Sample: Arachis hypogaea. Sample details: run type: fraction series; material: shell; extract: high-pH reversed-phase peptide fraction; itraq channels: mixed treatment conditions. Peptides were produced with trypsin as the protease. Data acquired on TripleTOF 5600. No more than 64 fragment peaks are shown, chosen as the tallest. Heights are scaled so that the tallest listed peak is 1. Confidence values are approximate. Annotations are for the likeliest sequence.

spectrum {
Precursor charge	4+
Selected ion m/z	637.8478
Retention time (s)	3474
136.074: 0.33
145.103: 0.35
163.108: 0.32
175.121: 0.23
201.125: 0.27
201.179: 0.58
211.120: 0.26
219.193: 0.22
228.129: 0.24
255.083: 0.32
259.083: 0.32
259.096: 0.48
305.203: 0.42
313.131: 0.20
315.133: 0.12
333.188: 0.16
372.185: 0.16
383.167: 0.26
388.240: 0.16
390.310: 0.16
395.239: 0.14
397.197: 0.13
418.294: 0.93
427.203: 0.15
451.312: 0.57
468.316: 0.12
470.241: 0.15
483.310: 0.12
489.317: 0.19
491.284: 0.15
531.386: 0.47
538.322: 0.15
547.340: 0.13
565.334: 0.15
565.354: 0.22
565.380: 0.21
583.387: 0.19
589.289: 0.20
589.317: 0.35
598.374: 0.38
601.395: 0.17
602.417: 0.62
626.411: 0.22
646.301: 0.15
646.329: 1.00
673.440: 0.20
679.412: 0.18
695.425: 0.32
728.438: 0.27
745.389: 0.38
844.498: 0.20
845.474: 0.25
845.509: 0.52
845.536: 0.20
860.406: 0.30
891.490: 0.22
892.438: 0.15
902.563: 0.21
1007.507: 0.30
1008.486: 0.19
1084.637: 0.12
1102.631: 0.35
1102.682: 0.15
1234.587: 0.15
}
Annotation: 175.121 = y(1), 315.133 = internal AAGD, 418.294 = b(1), 531.386 = b(2), 602.417 = b(3), 646.329 = y(8), 745.389 = y(9), 845.509 = b(6), 860.406 = y(10), 1007.507 = y(11), 1084.637 = b(9)-H2O, 1102.631 = b(9)
Peptide call: [+304.2054]-LLAAGDLSGLVQVFDVGGGSAAAR
Assignment confidence: 90%
Mass error: -13.4 ppm
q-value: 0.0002
Residues the ladder does not order: A4-D6, L7-G9, L10-V13, G17-A23